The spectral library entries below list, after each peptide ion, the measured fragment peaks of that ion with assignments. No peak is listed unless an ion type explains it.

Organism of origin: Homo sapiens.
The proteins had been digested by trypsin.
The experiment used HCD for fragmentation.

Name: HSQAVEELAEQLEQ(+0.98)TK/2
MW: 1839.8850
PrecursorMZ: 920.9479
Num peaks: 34
147.112 132 y1
201.086 87 internal AE
216.096 73 internal SQ
225.098 974 b2
248.161 465 y2
287.134 123 internal SQA
335.145 103 b3-18
353.156 108 b3
359.192 378 y3-18
377.203 134 y3
424.194 632 b4
495.264 113 a5
506.247 404 y4
523.260 568 b5
611.795 98 b11^2+
619.325 324 y5
652.304 123 b6
747.382 282 y6
781.349 415 b7
876.424 389 y7
894.437 439 b8
911.944 999 p-18^2+
947.465 407 y8
965.464 384 b9
1060.551 312 y9
1189.598 279 y10
1222.570 135 b11
1318.635 657 y11
1417.704 330 y12
1488.745 452 y13
1593.726 87 b14
1599.762 133 y14-17
1616.783 140 y14
1703.829 302 y15
P(correct): 99%

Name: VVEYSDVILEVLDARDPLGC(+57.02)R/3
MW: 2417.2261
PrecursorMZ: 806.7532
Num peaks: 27
136.076 61 imm. Y
171.149 959 a2
175.119 20 y1
199.144 587 b2
201.124 27 internal VE-28
229.119 94 internal VE
328.188 221 b3
392.183 23 internal VEY
472.742 124 y8^2+
491.250 16 b4
586.798 21 y10^2+
602.308 489 y5
636.330 94 y11^2+
693.308 24 b6
700.851 106 y12^2+
757.395 225 y13^2+
813.937 332 y14^2+
863.470 164 y15^2+
920.982 182 y16^2+
921.485 238 y16^2+ isotope
944.467 104 y8
955.994 22 y17-17^2+
964.501 501 y17^2+
1046.032 554 y18^2+
1101.545 139 y19-18^2+
1102.050 217 y19-17^2+
1110.552 999 y19^2+
P(correct): 99%